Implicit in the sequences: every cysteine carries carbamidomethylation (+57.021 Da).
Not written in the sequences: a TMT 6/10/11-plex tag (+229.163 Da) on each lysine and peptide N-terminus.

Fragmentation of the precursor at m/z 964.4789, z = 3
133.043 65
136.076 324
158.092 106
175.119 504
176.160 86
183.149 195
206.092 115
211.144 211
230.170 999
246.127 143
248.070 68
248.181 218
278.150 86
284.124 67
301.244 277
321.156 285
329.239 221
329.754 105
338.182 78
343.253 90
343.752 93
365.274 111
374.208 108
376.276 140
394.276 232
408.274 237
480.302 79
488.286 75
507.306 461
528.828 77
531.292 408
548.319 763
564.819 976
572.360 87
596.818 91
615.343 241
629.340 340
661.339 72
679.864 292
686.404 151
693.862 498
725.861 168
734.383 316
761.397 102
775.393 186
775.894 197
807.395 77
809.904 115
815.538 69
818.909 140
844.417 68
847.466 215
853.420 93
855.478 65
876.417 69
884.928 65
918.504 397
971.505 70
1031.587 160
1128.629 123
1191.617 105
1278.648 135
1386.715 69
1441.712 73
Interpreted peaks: 175.119 [y1 +R]; 338.182 [y2 +Y]; 548.319 [y4 +PL]; 734.383 [y6 +GE]; 847.466 [y7 +L]; 918.504 [y8 +A]; 1031.587 [y9 +I]; 1191.617 [y10 +C]; 1278.648 [y11 +S]; 1441.712 [y12 +Y]; 329.239 [b1 +V]; 343.752 [b2^2 +K]; 815.538 [b3 +E]; 408.274 [b3^2]; 596.818 [b6^2 +M(ox)DD]; 661.339 [b7^2 +E]; 725.861 [b8^2 +E]; 807.395 [b9^2 +Y]; 158.092 [y1-NH3]; 321.156 [y2-NH3]; 531.292 [y4-NH3]; 1128.629 [b6-CH4SO]; 1386.715 [b8-CH4SO]; 301.244 [a1]; 183.149 [int(PL-CO)]; 211.144 [int(PL)]; 248.070 [int(SC)]; 284.124 [int(GEP)]; 374.208 [int(PLY)]; 133.043 [imm. C(cam)]; 136.076 [imm. Y]; 230.170 [tag ion]
Interpretation: VKEM(ox)DDEEYSCIALGEPLYR (confidence 99%)
Molecular formula: C120[13C]8H201N27[15N]2O42S2; Error: +0.5 ppm; Backbone bonds with an ion: 15 of 19; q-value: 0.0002; Organism: Rattus norvegicus; Precursor neutral mass: 2890.415 Da

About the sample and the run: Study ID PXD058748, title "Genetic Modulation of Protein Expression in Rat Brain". This one is from Rattus norvegicus. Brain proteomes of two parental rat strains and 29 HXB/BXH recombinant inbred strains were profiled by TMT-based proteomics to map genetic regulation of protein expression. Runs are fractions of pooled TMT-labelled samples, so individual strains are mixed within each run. Recorded for this sample: material: whole brain. Protease: trypsin. The peptide ions were fragmented by HCD; the mass spectrometer was Orbitrap Fusion.